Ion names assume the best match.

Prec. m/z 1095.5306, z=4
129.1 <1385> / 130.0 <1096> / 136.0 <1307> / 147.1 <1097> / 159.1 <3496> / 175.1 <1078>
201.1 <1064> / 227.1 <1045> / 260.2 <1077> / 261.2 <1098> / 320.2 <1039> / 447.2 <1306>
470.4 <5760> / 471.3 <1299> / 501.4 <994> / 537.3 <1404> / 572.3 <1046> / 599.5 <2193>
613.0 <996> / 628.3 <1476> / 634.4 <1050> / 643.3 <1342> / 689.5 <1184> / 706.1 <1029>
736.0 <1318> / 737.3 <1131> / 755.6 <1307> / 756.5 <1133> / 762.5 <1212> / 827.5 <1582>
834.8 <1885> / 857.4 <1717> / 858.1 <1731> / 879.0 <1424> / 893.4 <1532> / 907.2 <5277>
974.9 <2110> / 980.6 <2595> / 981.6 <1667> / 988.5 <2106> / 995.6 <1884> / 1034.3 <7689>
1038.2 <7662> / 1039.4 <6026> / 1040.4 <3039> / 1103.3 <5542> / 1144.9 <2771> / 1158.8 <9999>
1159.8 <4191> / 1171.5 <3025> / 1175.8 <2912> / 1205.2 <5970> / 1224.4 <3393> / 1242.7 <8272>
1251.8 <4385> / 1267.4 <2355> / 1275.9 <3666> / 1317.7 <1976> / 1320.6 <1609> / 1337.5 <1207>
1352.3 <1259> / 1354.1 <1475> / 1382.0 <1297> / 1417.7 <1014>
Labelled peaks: y1-18 at 129.1 | y1 at 147.1 | imm. W at 159.1 | y2 at 260.2 | b6^2+ at 261.2 | y4 at 470.4 | y4 13C at 471.3 | y5 at 599.5 | b7 at 634.4 | b14^2+ at 736.0 | b8 at 762.5 | y7 at 827.5 | b16^2+ at 857.4 | b17^2+ at 907.2 | b18^2+ at 980.6 | b26^3+ at 988.5 | b19^2+ at 1038.2 | b21^2+ at 1158.8 | y10 at 1171.5 | b22-18^2+ at 1242.7 | b22^2+ at 1251.8 | b24^2+ or y23-18^2+ at 1382.0 | y12 at 1417.7
Candidate peptides:
1. AAVAAHIQEVTHNQENVFDLQWMEVTDMSQEDIEPLLK - high
PTMs: none; Theoretical neutral mass: 4378.0886 Da; Error: +1.1 ppm; Intensity explained: 44%; Cleavages seen: 17 of 37; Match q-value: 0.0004

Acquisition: The sample was prepared from Mus musculus. Recorded for this sample: strain: TX1072 female embryonic stem cell line or derived clone; material: embryonic stem cell nuclear extract; extract: anti-FLAG immunoprecipitation, on-bead digest. Digestion enzyme: trypsin. For these measurements the instrument was Orbitrap Fusion and fragmentation was done by HCD. Fragments were measured at unit resolution, so match them within 0.5 m/z.